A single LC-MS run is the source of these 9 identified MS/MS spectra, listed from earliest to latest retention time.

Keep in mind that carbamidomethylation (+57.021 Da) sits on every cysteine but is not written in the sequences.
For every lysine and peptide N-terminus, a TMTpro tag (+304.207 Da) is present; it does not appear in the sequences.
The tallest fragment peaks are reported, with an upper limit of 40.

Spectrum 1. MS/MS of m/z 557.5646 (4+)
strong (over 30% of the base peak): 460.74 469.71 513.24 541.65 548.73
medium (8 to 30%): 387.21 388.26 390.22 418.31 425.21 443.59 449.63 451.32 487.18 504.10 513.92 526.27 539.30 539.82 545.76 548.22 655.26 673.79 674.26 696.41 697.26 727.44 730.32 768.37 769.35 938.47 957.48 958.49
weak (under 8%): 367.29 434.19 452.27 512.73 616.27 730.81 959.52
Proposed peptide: M(+15.99)SPYKDILETHLR
P(correct): 0.90
Other contenders: none
Fragment annotation: {"y3": 425.21, "y4": 526.27, "y5": 655.26, "y6": 768.37, "b2": 539.30, "b5(2+)": 616.27, "b6(2+)": 673.79, "b7(2+)": 730.32, "y6 iso1": 769.35}

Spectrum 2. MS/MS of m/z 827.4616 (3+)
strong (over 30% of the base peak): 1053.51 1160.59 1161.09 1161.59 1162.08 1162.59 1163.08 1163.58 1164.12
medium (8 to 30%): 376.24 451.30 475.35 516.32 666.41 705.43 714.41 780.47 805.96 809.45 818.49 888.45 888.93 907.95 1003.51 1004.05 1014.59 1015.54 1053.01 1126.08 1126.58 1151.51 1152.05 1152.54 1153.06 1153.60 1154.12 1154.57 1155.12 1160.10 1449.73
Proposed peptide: AVTELGRPVAESWNSQK
P(correct): 0.99
Other contenders: none
Fragment annotation: {"y1": 451.30, "y3": 666.41, "y4": 780.47, "y6": 1053.51, "y10": 1449.73, "y13(2+)": 888.45, "y15(2+)": 1003.51, "y16(2+)": 1053.01, "b1": 376.24, "b2": 475.35, "b4": 705.43, "b5": 818.49, "b7(2+)": 516.32, "b11(2+)": 714.41, "b14(2+)": 907.95, "b16(2+)": 1015.54, "b7-NH3": 1014.59}

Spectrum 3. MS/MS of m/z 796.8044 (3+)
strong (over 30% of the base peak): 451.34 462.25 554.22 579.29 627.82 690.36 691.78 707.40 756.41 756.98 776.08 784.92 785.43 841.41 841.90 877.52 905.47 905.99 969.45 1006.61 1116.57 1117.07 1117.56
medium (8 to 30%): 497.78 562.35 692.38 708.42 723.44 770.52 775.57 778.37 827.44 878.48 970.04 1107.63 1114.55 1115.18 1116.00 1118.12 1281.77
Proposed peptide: KADAIFQEGIQQK
P(correct): 0.99
Other contenders: none
Fragment annotation: {"y1": 451.34, "y2": 579.29, "y3": 707.40, "y5": 877.52, "y6": 1006.61, "y8": 1281.77, "b3(2+)": 462.25, "b4(2+)": 497.78, "b5": 1107.63, "b6(2+)": 627.82, "b7(2+)": 691.78, "b8(2+)": 756.41, "b9(2+)": 784.92, "b10(2+)": 841.41, "b11(2+)": 905.47, "b12(2+)": 969.45, "y2-NH3": 562.35, "b9-H2O(2+)": 776.08, "y3 iso1": 708.42, "y5 iso1": 878.48}

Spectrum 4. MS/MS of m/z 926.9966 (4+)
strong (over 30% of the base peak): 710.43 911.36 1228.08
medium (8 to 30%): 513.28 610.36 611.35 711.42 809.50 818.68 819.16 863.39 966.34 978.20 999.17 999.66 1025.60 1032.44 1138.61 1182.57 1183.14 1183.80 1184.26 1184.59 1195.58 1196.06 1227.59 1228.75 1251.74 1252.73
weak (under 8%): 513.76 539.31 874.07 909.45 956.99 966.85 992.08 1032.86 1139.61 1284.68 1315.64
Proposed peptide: YAATSQVLLPSKDVM(+15.99)QGTDEHVVCK
P(correct): 0.90
Other contenders: none
Fragment annotation: {"y2": 611.35, "y3": 710.43, "y4": 809.50, "y16(2+)": 1228.08, "y16(3+)": 819.16, "b2": 539.31, "b3": 610.36, "b7": 1025.60, "b7(2+)": 513.28, "b8": 1138.61, "b9": 1251.74, "b13(2+)": 992.08, "b19(2+)": 1315.64, "b21(3+)": 966.34, "b6-NH3": 909.45, "y21(3+) or b22(3+)": 999.17, "b8 iso1": 1139.61, "b9 iso1": 1252.73}

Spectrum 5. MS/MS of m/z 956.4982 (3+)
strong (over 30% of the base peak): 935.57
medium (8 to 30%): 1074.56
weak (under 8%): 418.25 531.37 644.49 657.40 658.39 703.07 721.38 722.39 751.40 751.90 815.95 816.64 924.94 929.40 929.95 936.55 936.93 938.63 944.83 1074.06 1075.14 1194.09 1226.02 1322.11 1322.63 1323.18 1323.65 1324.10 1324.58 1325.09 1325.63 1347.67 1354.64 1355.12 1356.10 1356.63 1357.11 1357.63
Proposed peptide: LLISLSQGNRDESTNVDM(+15.99)SLAQR
P(correct): 0.90
Other contenders: none
Fragment annotation: {"y6": 721.38, "y8": 935.57, "b11(2+)": 751.90, "b17(2+)": 1074.56, "y6 iso1": 722.39, "y8 iso1": 936.55}

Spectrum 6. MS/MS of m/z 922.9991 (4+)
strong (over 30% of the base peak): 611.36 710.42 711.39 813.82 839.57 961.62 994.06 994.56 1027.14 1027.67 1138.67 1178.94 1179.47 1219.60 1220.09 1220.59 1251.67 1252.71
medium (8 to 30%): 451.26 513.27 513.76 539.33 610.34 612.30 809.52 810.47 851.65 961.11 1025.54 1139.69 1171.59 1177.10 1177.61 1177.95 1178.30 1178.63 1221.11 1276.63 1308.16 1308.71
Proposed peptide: YAATSQVLLPSKDVMQGTDEHVVCK
P(correct): 0.99
Other contenders: none
Fragment annotation: {"y1": 451.26, "y2": 611.36, "y3": 710.42, "y4": 809.52, "y16(2+)": 1220.09, "y16(3+)": 813.82, "y17(2+)": 1276.63, "b2": 539.33, "b3": 610.34, "b7": 1025.54, "b7(2+)": 513.27, "b8": 1138.67, "b9": 1251.67, "b19(2+)": 1308.16, "b21(3+)": 961.11, "b23(3+) or y22(3+)": 1027.14, "y15(2+) or b16(2+)": 1171.59, "y2 iso1": 612.30, "b8 iso1": 1139.69, "b9 iso1": 1252.71}

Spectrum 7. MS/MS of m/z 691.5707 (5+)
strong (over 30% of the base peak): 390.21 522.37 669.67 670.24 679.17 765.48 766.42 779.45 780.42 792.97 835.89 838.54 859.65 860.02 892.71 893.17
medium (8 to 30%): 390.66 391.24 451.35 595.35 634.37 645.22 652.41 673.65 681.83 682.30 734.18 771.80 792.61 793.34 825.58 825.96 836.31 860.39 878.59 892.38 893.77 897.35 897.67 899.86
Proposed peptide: IFSIIAEGEM(+15.99)HEAIKHEDPCAK
P(correct): 0.90
Other contenders: none
Fragment annotation: {"y1": 451.35, "y2": 522.37, "y3": 682.30, "y4": 779.45, "y15(3+)": 792.97, "y16(3+)": 835.89, "y17(3+)": 859.65, "y18(3+)": 897.35, "b3": 652.41, "b4": 765.48, "b5": 878.59, "b18(3+)": 892.71, "b3-H2O": 634.37, "a1 or y4(2+)": 390.21, "b4 iso1": 766.42, "y4 iso1": 780.42}

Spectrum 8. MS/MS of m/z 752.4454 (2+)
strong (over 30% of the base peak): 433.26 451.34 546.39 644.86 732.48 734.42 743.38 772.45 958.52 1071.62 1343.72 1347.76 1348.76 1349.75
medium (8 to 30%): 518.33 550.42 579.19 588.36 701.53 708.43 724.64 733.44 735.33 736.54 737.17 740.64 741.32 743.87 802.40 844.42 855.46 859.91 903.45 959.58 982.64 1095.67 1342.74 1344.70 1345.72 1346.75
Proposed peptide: QLPEPLISFR
P(correct): 0.99
Other contenders: none
Fragment annotation: {"y6": 732.48, "y8": 958.52, "y9": 1071.62, "b1": 433.26, "b2": 546.39, "b4": 772.45, "b6": 982.64, "b7": 1095.67, "y7-NH3": 844.42, "a2": 518.33, "parent-H2O(2+)": 743.38, "y6 iso1": 733.44, "y8 iso1": 959.58}

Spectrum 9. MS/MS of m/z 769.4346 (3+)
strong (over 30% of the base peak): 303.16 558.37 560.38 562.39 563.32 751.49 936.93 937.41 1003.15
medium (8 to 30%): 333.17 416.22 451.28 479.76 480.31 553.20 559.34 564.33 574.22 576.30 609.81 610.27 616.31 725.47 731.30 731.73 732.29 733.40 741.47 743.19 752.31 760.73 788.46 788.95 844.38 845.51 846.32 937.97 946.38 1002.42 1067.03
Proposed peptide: ASTPAILFLDEIDSILGAR
P(correct): 0.90
Other contenders: none
Fragment annotation: {"y3": 303.16, "y4": 416.22, "y6": 616.31, "y8": 844.38, "b5": 732.29, "b6": 845.51, "b9(2+)": 609.81, "b12(2+)": 788.95, "b16(2+)": 1002.42, "b18(2+)": 1067.03, "b15-H2O(2+)": 936.93, "y7 or y13(2+)": 731.30, "b5 iso1": 733.40, "b6 iso1": 846.32}

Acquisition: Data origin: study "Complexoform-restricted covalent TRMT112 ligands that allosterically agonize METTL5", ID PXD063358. Source organism: Homo sapiens. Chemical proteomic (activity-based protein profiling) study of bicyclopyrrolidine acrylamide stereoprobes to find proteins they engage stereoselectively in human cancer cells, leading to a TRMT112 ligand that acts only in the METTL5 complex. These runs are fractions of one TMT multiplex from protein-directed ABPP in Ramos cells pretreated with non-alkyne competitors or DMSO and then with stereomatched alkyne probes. Ramos cells treated with competitors (50 µM, 3 h) then alkyne probes (10 µM, 1 h); lysate click-conjugated to biotin-azide, streptavidin-enriched, on-bead trypsin digest, TMT labelled, fractionated; C18 nanoLC, Orbitrap MS3-based TMT quantification. Conditions of this sample: strain: Ramos; material: cells; extract: streptavidin enrichment of probe-labelled proteins (protein-directed ABPP); method: TMT multiplex, MS3, Orbitrap; multiplexed conditions: DMSO or competitors FWG-1A, FWG-1B, FWG-2A, FWG-2B (50 µM, 3 h) followed by alkyne probes FWG-3A, FWG-3B, FWG-4A, FWG-4B (10 µM, 1 h); fraction: 08. enzyme=trypsin. Fragmentation | CID. Low-resolution MS/MS; allow 0.5 m/z on fragment masses.